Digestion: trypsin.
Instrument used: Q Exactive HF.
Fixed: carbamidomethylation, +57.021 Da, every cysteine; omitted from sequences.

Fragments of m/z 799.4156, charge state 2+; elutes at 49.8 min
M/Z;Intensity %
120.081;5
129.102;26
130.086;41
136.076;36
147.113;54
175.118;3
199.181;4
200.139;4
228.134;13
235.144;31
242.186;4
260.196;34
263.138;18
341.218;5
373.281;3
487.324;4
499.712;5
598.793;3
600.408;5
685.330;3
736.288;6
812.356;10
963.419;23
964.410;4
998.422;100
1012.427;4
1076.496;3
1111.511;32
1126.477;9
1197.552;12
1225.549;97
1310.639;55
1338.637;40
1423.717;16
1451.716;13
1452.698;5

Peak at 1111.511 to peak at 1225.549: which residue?
The gap comes to 114.038. The residue that fits is asparagine (N), residue mass 114.043.

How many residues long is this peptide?
The peptide has 13 residues.

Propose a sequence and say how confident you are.
VYYDRDADINLIK - 99%

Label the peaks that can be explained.
129.102: y1-H2O
130.086: y1-NH3
136.076: immonium Y
147.113: y1
200.139: int IN-CO
228.134: int IN
235.144: a2
242.186: y2-H2O
260.196: y2
263.138: b2
341.218: int INL
373.281: y3
487.324: y4
499.712: b8²⁺
600.408: y5
812.356: b6
998.422: b8
1111.511: b9
1197.552: a10
1225.549: b10
1310.639: a11
1338.637: b11
1423.717: a12
1451.716: b12